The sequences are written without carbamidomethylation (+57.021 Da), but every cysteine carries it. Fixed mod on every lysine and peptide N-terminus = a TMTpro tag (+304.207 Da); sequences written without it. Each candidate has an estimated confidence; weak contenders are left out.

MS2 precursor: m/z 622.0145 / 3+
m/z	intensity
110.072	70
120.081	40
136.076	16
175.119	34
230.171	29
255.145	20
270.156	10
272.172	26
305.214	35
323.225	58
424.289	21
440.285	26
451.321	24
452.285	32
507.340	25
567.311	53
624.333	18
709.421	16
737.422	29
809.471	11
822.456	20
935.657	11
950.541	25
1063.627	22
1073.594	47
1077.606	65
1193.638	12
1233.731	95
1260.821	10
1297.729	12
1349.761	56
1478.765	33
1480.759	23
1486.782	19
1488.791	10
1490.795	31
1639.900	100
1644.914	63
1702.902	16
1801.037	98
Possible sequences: unknown
Measured neutral mass: 1863.022 Da

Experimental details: Organism(s): Homo sapiens. Protease: trypsin. The mass spectrometer was Q Exactive HF-X. Fragments with a clear isotope pattern were recalculated as singly charged ions.